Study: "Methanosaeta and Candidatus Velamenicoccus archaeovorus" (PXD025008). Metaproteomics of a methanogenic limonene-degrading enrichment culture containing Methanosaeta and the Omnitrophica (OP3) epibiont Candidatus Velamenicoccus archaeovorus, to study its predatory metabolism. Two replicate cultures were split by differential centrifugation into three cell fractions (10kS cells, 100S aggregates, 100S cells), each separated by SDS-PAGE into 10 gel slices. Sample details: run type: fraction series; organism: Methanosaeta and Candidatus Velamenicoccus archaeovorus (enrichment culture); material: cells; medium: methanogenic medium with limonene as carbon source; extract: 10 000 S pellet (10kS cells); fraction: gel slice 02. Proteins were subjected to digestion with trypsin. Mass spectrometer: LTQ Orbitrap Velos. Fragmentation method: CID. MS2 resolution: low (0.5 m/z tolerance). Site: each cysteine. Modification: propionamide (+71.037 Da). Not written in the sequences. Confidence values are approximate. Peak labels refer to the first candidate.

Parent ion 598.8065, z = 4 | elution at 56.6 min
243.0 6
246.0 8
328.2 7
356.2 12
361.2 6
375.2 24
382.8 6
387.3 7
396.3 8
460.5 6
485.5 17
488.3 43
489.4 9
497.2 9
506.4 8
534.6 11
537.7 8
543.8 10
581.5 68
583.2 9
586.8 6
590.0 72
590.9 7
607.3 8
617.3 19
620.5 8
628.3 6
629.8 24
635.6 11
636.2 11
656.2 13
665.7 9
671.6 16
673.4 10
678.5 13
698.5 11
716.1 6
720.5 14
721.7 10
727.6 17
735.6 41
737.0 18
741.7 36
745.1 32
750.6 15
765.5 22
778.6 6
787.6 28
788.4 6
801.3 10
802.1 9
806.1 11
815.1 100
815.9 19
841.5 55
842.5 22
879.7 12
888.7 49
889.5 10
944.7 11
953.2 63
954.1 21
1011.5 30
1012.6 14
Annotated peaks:
246.0 y2
375.2 y3
382.8 y6++
488.3 y4
489.4 y4 M+1
543.8 b14+++
617.3 y5
620.5 b11-H2O++
629.8 b11++ or b16-H2O+++
656.2 b6
737.0 y12++
750.6 b13++
787.6 y13++
801.3 b7-H2O
806.1 b14-H2O++
815.1 b14++
888.7 b15++
953.2 b16++
Potential peptides:
1. LVKEDAYTSIHIEEFELEAR (99%)
Formula: C107H166N26O36
Calculated monoisotopic mass: 2391.1958 Da
Precursor mass error: +0.5 ppm
Share of listed intensity explained: 38%
Backbone bonds with an ion: 9 of 19
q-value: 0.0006
Measured neutral mass: 2391.197 Da
Residues whose order the peaks leave open: L1-A6, S9-E13, A19-R20